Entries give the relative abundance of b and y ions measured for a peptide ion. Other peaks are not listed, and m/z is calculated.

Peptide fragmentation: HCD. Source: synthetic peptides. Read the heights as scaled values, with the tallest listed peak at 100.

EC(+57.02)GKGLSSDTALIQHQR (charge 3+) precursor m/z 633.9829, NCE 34
175.119 46% [y1]
220.622 8% [y3++]
290.081 8% [b2]
303.178 23% [y2]
341.193 15% [y5++]
440.236 46% [y3]
518.224 15% [b10++]
568.295 85% [y4]
628.323 31% [y11++]
681.379 100% [y5]
713.376 23% [y13++]
777.423 8% [y14++]
794.463 54% [y6]
805.934 23% [y15++]
865.500 23% [y7]
934.393 8% [b9]
966.548 15% [y8]
1106.478 15% [b11]
1219.562 8% [b12]

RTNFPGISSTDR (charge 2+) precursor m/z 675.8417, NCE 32
175.119 100% [y1]
290.146 4% [y2]
337.174 2% [b6++]
372.199 6% [b3]
391.194 2% [y3]
393.716 2% [b7++]
416.712 2% [y8++]
437.233 3% [b8++]
478.226 2% [y4]
490.246 1% [y9++]
519.267 23% [b4]
565.258 6% [y5]
616.320 1% [b5]
673.342 12% [b6]
678.342 1% [y6]
735.363 4% [y7]
786.426 19% [b7]
832.416 35% [y8]
873.458 11% [b8]
960.490 7% [b9]
979.484 8% [y9]
1061.537 4% [b10]
1093.527 8% [y10]
1176.564 60% [b11]
1194.575 26% [y11]

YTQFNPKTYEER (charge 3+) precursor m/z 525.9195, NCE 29
175.119 13% [y1]
265.118 14% [b2]
304.162 24% [y2]
349.161 2% [y5++]
393.177 12% [b3]
433.204 16% [y3]
461.735 5% [y7++]
490.745 5% [b8++]
518.757 100% [y8++]
540.245 8% [b4]
592.291 31% [y9++]
596.267 34% [y4]
697.315 54% [y5]
706.844 3% [y11++]
922.463 6% [y7]
1036.506 30% [y8]
1183.574 5% [y9]

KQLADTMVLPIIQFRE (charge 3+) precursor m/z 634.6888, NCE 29
148.060 15% [y1]
226.119 2% [y3++]
304.162 2% [y2]
346.690 2% [y5++]
370.245 1% [b3]
394.702 3% [b7++]
441.282 2% [b4]
444.236 5% [b8++]
451.230 6% [y3]
451.758 57% [y7++]
500.778 4% [b9++]
508.300 8% [y8++]
549.305 4% [b10++]
556.309 3% [b5]
579.289 14% [y4]
657.357 9% [b6]
692.373 29% [y5]
731.392 1% [y12++]
788.397 41% [b7]
805.457 10% [y6]
887.466 54% [b8]
902.509 100% [y7]
1000.550 23% [b9]
1015.594 8% [y8]

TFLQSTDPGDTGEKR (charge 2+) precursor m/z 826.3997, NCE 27
175.119 3% [y1]
249.123 24% [b2]
303.214 6% [y2]
362.207 10% [b3]
430.217 2% [y8++]
489.278 1% [y4]
490.266 8% [b4]
577.298 4% [b5]
581.770 2% [y11++]
590.326 15% [y5]
645.800 10% [y12++]
678.346 1% [b6]
702.342 25% [y13++]
762.374 2% [y7]
775.876 3% [y14++]
793.373 26% [b7]
859.427 100% [y8]
974.454 12% [y9]
1062.474 2% [b10]
1075.501 11% [y10]
1162.533 24% [y11]
1163.521 7% [b11]
1290.592 7% [y12]
1349.586 1% [b13]
1403.676 2% [y13]

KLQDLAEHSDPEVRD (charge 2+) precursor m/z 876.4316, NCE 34
242.186 3% [b2]
290.146 3% [y2]
370.245 5% [b3]
389.214 22% [y3]
468.251 2% [b8++]
477.717 2% [y8++]
485.272 7% [b4]
577.757 1% [y10++]
598.356 3% [b5]
615.310 100% [y5]
634.299 2% [y11++]
669.393 4% [b6]
691.813 1% [y12++]
730.337 3% [y6]
755.842 4% [y13++]
798.436 4% [b7]
812.384 3% [y14++]
817.369 8% [y7]
935.495 4% [b8]
954.428 15% [y8]
1083.470 8% [y9]
1137.553 11% [b10]
1154.507 11% [y10]
1267.591 5% [y11]
1382.618 3% [y12]

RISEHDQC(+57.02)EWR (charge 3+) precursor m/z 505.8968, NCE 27
175.119 13% [y1]
270.192 2% [b2]
312.167 56% [b5++]
325.639 3% [y4++]
357.224 3% [b3]
361.198 59% [y2]
369.680 100% [b6++]
389.669 2% [y5++]
433.709 49% [b7++]
447.182 8% [y6++]
486.267 53% [b4]
490.241 18% [y3]
513.725 19% [b8++]
515.712 19% [y7++]
578.246 51% [b9++]
623.326 18% [b5]
623.749 3% [y9++]
650.271 39% [y4]
671.286 4% [b10++]
680.291 5% [y10++]
738.353 11% [b6]
778.330 30% [y5]
893.357 33% [y6]

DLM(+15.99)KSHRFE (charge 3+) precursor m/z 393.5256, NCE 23
148.060 3% [y1]
229.118 8% [b2]
294.648 2% [y4++]
295.129 2% [y2]
338.164 3% [y5++]
364.673 3% [b6++]
376.154 1% [b3]
402.212 14% [y6++]
442.724 2% [b7++]
451.230 5% [y3]
475.729 100% [y7++]
516.258 2% [b8++]
532.271 15% [y8++]
588.289 6% [y4]
675.321 6% [y5]